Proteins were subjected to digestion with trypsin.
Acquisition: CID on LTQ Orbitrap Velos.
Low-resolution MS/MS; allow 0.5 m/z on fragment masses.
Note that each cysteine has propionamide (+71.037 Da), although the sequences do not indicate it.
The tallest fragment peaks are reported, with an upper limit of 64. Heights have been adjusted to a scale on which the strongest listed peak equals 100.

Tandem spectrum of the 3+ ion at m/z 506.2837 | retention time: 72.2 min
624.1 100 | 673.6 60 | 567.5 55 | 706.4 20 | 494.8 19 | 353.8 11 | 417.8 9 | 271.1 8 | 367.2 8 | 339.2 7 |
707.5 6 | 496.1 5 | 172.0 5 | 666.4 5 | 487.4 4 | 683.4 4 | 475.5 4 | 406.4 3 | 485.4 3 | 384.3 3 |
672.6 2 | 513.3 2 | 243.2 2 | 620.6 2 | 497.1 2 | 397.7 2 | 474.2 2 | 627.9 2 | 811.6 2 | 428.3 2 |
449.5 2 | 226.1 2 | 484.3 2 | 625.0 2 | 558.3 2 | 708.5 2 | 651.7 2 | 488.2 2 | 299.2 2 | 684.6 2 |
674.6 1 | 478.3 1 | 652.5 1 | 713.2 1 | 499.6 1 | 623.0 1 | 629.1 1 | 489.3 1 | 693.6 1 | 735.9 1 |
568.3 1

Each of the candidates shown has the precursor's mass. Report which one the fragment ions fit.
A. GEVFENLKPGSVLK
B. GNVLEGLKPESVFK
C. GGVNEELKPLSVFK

GNVLEGLKPESVFK, option B.

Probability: 0.99
Fragment annotation:
mz,ion
172.0,b2
243.2,a3
271.1,b3
353.8,y6^2
367.2,b4-17
384.3,b4
406.4,b8^2
417.8,y7^2
474.2,y8^2
513.3,b5
567.5,y10^2
624.1,y11^2
666.4,b7-17
673.6,y12^2
683.4,b7
684.6,b7 iso1
706.4,y6
707.5,y6 iso1